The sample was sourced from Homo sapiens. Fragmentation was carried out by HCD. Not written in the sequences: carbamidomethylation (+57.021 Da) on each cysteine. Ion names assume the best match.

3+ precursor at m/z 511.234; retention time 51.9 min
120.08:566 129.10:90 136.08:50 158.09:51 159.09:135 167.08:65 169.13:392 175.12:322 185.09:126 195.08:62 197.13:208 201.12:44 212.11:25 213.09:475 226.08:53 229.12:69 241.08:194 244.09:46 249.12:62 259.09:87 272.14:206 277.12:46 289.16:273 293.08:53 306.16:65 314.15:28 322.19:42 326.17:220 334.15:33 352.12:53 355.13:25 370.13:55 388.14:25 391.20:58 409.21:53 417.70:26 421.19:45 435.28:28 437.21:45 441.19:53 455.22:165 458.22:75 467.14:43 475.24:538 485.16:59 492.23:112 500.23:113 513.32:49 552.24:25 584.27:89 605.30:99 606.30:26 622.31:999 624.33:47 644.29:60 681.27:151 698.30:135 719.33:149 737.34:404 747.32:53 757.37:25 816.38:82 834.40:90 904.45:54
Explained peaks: 175.12 y1 +R; 289.16 y2 +N; 475.24 y3 +W; 622.31 y4 +F; 737.34 y5 +D; 834.40 y6 +P; 417.70 y6++; 197.13 b2 +PV; 326.17 b3 +E; 455.22 b4 +E; 698.30 b6 +EN; 158.09 y1-NH3; 272.14 y2-NH3; 458.22 y3-NH3; 719.33 y5-H2O; 816.38 y6-H2O; 437.21 b4-H2O; 681.27 b6-NH3; 169.13 a2; 185.09 int(PD-CO); 201.12 int(VE-CO); 212.11 int(NP); 213.09 int(PD); 226.08 int(EN-H2O); 229.12 int(VE); 241.08 int(EE-H2O); 244.09 int(EN); 259.09 int(EE); 306.16 int(FW-CO); 334.15 int(FW); 370.13 int(EEE-H2O); 388.14 int(EEE); 120.08 Imm-F; 159.09 Imm-W
Peptide: PVEEENPDFWNR
Assignment confidence: high
Molecular formula: C68H94N18O23; Intensity explained: 80%; Bond coverage: 9 of 11; Neutral mass: 1530.680 Da